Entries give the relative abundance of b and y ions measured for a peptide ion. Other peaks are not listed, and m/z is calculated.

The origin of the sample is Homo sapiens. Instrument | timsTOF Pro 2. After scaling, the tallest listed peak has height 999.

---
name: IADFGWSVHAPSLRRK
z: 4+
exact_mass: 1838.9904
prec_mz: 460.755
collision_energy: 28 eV
peak_mz: [378.746, 414.264, 482.794, 532.328, 575.844, 668.883, 697.394, 756.484, 770.928, 827.521, 964.580]
h: [723, 714, 539, 700, 608, 437, 999, 354, 704, 493, 341]
annotation: ["y6^2+", "y7^2+", "y8^2+", "y9^2+", "y10^2+", "y11^2+", "y12^2+", "y6", "y13^2+", "y7", "y8"]

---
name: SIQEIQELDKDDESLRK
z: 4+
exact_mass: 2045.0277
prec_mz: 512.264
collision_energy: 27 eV
peak_mz: [252.169, 303.214, 329.182, 416.298, 431.717, 458.225, 495.764, 503.330, 553.278, 609.820, 632.373, 674.341, 738.370, 747.400, 794.912, 859.434, 862.427, 990.521, 1105.548, 1218.632]
h: [771, 563, 724, 610, 583, 335, 764, 623, 899, 463, 637, 758, 758, 999, 912, 315, 382, 134, 188, 315]
annotation: ["y4^2+", "y2", "b3", "y3", "y7^2+", "b4", "y8^2+", "y4", "y9^2+", "y10^2+", "y5", "y11^2+", "y12^2+", "y6", "y13^2+", "y14^2+", "y7", "y8", "y9", "y10"]

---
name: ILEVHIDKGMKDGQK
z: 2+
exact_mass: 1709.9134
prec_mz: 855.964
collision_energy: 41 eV
peak_mz: [332.193, 592.345, 705.429, 706.355, 820.456, 891.472, 1006.499, 1256.642]
h: [944, 605, 788, 614, 678, 724, 999, 495]
annotation: ["y3", "b5", "b6", "y6", "b7", "y8", "y9", "y11"]

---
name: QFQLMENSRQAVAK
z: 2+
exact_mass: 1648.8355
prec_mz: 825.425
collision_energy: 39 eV
peak_mz: [276.134, 317.218, 404.193, 517.277, 672.415, 759.447, 777.360, 873.490, 1002.533, 1133.573, 1134.536, 1246.657, 1333.632, 1374.716, 1503.737]
h: [909, 999, 579, 799, 869, 639, 470, 929, 430, 719, 559, 639, 569, 529, 909]
annotation: ["b2", "y3", "b3", "b4", "y6", "y7", "b6", "y8", "y9", "y10", "b9", "y11", "b11", "y12", "b13"]

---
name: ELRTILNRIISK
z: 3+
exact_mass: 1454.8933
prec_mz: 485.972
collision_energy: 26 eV
peak_mz: [234.145, 399.235, 422.274, 460.313, 498.801, 555.343, 611.885, 613.367, 616.414, 655.401, 663.933, 726.451, 730.457, 840.494, 843.541]
h: [349, 487, 508, 469, 413, 439, 629, 258, 43, 999, 525, 362, 211, 448, 245]
annotation: ["y2", "b3", "y7^2+", "y4", "b8^2+", "b9^2+", "b10^2+", "b5", "y5", "b11^2+", "y11^2+", "b6", "y6", "b7", "y7"]

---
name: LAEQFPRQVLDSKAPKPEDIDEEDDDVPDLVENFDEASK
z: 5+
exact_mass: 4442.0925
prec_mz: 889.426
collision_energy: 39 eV
peak_mz: [434.225, 549.251, 576.283, 589.298, 682.322, 696.320, 756.912, 810.363, 904.397, 905.005, 939.405, 1038.474, 1069.579, 1151.558, 1189.621, 1266.585, 1297.690, 1384.722]
h: [81, 693, 236, 480, 999, 318, 469, 585, 225, 368, 349, 651, 236, 248, 287, 283, 287, 321]
annotation: ["y4", "y5", "y10^2+", "b5", "y12^2+", "y6", "b13^2+", "y7", "y16^2+", "b16^2+", "y8", "y9", "b9", "y10", "b21^2+", "y11", "b11", "b12"]

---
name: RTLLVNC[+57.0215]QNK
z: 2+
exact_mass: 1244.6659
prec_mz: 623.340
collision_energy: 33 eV
peak_mz: [258.156, 261.156, 371.240, 389.214, 484.324, 549.245, 583.393, 663.288, 697.436, 762.356, 857.466, 875.440, 985.525, 988.524, 1099.568]
h: [385, 650, 401, 260, 427, 624, 999, 432, 239, 338, 749, 370, 848, 120, 203]
annotation: ["b2", "y2", "b3", "y3", "b4", "y4", "b5", "y5", "b6", "y6", "b7", "y7", "b8", "y8", "b9"]